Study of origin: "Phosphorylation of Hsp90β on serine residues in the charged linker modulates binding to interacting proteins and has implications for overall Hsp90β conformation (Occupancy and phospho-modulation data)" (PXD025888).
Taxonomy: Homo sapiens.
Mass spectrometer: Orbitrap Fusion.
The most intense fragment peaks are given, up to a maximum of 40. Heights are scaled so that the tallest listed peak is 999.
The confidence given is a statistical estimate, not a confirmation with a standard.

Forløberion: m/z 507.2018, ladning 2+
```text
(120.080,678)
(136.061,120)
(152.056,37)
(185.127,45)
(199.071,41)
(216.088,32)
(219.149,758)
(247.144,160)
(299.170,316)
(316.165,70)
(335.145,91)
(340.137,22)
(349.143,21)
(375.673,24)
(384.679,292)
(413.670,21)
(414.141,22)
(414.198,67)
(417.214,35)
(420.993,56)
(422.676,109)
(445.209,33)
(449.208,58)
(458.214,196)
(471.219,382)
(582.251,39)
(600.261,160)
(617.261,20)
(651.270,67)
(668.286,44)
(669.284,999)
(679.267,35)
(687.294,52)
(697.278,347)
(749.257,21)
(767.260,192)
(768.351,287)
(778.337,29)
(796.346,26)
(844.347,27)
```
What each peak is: y1 +R[Label:13C(6)15N(4)] (185.13), y3 +GG (299.17), y4 +D (414.20), y5 +G (471.22), y6 +E (600.26), y7 +S[Phospho] (767.26), b2 +FV (247.14), b3 +S[Phospho] (414.14), y6-H2O (582.25), y7-H3PO4 (669.28), y7-H3PO4(2+) (335.15), y8-H3PO4 (768.35), y8-H3PO4(2+) (384.68), b3-H3PO4 (316.17), b4-H3PO4 (445.21), b6-H3PO4 (617.26), a2 (219.15), precursor-H3PO4(2+) (458.21), immonium F (120.08)
Proposed peptide: FVS[Phospho]EGDGGR[Label:13C(6)15N(4)] - 99%
Formula: C32[13C]6H59N8[15N]4O18P
Monoisotopic mass: 1012.3891 Da
Mass error: -0.0 ppm
Protein: Programmed cell death protein 4 (PDCD4, Q53EL6)
Position in protein: 455-463
Organism: Homo sapiens